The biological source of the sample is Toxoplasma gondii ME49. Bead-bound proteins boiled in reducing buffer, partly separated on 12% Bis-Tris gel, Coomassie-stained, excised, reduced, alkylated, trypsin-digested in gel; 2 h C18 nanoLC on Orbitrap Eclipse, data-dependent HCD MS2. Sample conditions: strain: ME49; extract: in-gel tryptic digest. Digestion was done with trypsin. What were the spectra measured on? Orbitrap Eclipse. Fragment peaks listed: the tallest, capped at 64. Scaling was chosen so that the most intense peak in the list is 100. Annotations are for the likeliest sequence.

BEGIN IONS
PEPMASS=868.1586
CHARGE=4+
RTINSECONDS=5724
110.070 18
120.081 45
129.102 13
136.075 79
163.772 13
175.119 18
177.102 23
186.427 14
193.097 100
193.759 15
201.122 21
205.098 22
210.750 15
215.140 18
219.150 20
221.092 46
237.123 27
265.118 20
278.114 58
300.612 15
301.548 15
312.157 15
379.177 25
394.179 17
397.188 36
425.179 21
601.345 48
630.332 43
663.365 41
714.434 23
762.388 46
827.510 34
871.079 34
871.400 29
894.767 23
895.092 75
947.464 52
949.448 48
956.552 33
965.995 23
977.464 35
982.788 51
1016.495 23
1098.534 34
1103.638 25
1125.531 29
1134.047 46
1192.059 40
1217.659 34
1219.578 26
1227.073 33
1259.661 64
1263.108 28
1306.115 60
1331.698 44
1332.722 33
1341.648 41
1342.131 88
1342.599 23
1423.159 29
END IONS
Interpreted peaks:
| m/z | ion |
|---|---|
| 193.097 | a2 |
| 136.075 | immonium Y |
| 1306.115 | y23^2 |
| 278.114 | b3 |
| 982.788 | y26^3 |
| 601.345 | y5 |
| 221.092 | b2 |
| 1134.047 | y19^2 |
| 120.081 | immonium F |
| 1331.698 | y11 |
| 1341.648 | y24^2 |
| 397.188 | a4 |
| 871.079 | y23^3 |
| 1217.659 | y10 |
| 1098.534 | y18^2 |
| 827.510 | y7 |
| 1227.073 | y21^2 |
| 956.552 | y8 |
| 1125.531 | y19-17^2 |
| 1423.159 | y25^2 |
| 237.123 | TY-28 internal |
| 1103.638 | y9 |
| 714.434 | y6 |
| 177.102 | GF-28 internal |
| 894.767 | y24^3 |
| 205.098 | GF internal |
| 201.122 | VT internal |
| 425.179 | b4 |
| 265.118 | TY internal |
| 110.070 | immonium H |
| 175.119 | y1 |
Candidate: GYGFVTYASAADAHEAMQHMNNFELLGQQLR [near certain, 99%]
PTMs: none
Molecular formula: C152H225N43O47S2
Calculated monoisotopic mass: 3468.5979 Da
Intensity explained: 56%
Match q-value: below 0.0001
From protein: Splicing factor, CC1 family protein (TGME49_312530, A0A125YMG0)
Taxon: Toxoplasma gondii